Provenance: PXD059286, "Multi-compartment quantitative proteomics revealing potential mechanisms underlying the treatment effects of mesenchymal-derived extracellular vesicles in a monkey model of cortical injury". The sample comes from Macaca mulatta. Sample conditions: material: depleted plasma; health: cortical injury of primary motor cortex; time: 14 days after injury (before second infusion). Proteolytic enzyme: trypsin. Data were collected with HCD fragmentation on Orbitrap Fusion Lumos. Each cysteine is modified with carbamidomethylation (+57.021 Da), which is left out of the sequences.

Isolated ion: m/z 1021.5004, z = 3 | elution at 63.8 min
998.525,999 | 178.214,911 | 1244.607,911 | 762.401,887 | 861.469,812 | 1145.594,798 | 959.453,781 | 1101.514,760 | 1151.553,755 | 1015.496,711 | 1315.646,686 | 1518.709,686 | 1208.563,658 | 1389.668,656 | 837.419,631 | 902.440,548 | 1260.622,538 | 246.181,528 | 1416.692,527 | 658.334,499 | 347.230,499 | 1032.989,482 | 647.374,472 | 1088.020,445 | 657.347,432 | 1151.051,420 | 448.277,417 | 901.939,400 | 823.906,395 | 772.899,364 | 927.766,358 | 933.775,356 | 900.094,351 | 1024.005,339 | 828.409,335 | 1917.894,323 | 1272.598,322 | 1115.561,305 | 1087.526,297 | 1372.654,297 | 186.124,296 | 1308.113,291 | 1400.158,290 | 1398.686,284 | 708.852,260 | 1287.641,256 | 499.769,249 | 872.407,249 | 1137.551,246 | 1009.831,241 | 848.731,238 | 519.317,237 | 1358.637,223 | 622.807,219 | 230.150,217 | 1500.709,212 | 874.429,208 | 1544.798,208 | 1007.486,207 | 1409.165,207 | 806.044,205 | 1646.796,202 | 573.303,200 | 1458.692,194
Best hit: GKWERPFDVEATKEEDFHVDQATTVK, probability 99%
Mass error: +0.4 ppm
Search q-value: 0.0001
Precursor neutral mass: 3061.479 Da
Stretches of unproven order: G1-K2, W3-R5, P6-D8
Peak annotations: 246.181 [y_2]; 347.230 [y_3]; 448.277 [y_4]; 519.317 [y_5]; 647.374 [y_6]; 762.401 [y_7]; 861.469 [y_8]; 998.525 [y_9]; 499.769 [y_9(2+)]; 1145.594 [y_10]; 573.303 [y_10(2+)]; 1260.622 [y_11]; 1389.668 [y_12]; 1518.709 [y_13]; 1646.796 [y_14]; 823.906 [y_14(2+)]; 874.429 [y_15(2+)]; 1024.005 [y_18(2+)]; 186.124 [b_2]; 657.347 [b_5]; 1115.561 [b_9]; 1244.607 [b_10]; 622.807 [b_10(2+)]; 1315.646 [b_11]; 1416.692 [b_12]; 708.852 [b_12(2+)]; 1544.798 [b_13]; 772.899 [b_13(2+)]; 837.419 [b_14(2+)]; 901.939 [b_15(2+)]; 1917.894 [b_16]; 959.453 [b_16(2+)]; 1032.989 [b_17(2+)]; 1101.514 [b_18(2+)]; 1151.051 [b_19(2+)]; 1208.563 [b_20(2+)]; 1272.598 [b_21(2+)]; 1308.113 [b_22(2+)]; 1358.637 [b_23(2+)]; 1409.165 [b_24(2+)]; 1458.692 [b_25(2+)]; 1500.709 [y_13-H2O]; 1398.686 [b_12-H2O]; 828.409 [b_14-H2O(2+)]; 1400.158 [b_24-H2O(2+)]; 1287.641 [a_11]; 1015.496 [precursor-H2O(3+)]; 230.150 [internal TK]; 902.440 [b_15(2+) iso1]; 1151.553 [b_19(2+) iso1]